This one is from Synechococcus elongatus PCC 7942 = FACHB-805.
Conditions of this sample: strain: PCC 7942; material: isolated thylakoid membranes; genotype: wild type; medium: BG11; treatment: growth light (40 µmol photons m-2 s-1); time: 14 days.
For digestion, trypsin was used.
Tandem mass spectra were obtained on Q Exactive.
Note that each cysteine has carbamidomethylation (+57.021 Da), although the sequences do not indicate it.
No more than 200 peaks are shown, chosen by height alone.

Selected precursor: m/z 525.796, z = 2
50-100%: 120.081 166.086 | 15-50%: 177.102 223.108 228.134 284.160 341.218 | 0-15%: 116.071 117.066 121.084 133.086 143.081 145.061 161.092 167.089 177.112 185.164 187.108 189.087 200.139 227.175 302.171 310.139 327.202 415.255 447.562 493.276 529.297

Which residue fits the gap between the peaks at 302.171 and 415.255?
Delta = 113.084; match: leucine or isoleucine (L/I) (residue mass 113.084).

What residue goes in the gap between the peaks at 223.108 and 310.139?
Gap: 87.031 | Match: serine (S) | Residue mass: 87.032

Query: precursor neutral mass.
Neutral mass: 1049.577 Da; formula: (m/z − 1.00728) × 2.

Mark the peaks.
y1+	166.086
y2+	223.108
y3+	310.139
b2+	189.087
b3+	302.171
b4+	415.255
b5+	529.297
b3-H2O+	284.160
a2+	161.092
internal-SG-CO	117.066
internal-SG	145.061
internal-VS	187.108
internal-LN-CO	200.139
internal-LL	227.175
internal-LN	228.134
internal-NLV	327.202
internal-LLN	341.218
imm. F	120.081
imm. F 13C	121.084
y1+ 13C	167.089

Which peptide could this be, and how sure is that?
#1 STLLNLVSGF (0.99)

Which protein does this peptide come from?
Nitrate import ATP-binding protein NrtD (nrtD, P38046), residues 60 to 69.

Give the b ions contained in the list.
b2, b3, b4 and b5.